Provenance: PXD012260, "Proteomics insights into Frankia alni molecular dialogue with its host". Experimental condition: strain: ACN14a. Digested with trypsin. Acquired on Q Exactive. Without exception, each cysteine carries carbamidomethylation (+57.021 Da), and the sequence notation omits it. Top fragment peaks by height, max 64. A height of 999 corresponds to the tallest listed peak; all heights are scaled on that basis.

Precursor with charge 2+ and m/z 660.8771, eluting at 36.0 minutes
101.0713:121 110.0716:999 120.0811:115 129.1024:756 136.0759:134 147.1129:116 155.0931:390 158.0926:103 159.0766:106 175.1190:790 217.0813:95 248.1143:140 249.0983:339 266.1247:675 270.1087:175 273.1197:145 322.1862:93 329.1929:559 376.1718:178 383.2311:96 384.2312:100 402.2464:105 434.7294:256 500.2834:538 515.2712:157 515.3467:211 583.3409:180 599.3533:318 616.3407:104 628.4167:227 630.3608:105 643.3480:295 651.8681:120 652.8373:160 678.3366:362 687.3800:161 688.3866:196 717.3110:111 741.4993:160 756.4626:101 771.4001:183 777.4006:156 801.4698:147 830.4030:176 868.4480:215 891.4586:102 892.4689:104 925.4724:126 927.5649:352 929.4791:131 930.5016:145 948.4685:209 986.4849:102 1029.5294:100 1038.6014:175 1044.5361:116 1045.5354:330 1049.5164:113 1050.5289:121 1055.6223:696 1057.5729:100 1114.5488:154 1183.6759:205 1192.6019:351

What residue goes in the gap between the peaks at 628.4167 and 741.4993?
The match is leucine or isoleucine (L/I): gap 113.0826, residue mass 113.0841.

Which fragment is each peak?
mz,ion
175.1190,y1 +R
628.4167,y6
741.4993,y7 +I
927.5649,y9 +GE
1055.6223,y10 +Q
1183.6759,y11 +Q
266.1247,b2 +HQ
158.0926,y1-NH3
1038.6014,y10-NH3
583.3409,y11-H2O++
248.1143,b2-H2O
249.0983,b2-NH3
376.1718,b3-H2O
651.8681,precursor-H2O++
101.0713,immonium Q
110.0716,immonium H

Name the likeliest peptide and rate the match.
HQQGEIIGAVLR - 90%

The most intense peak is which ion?
The peak at m/z 110.0716 is the ion immonium H, which here means the immonium ion of histidine.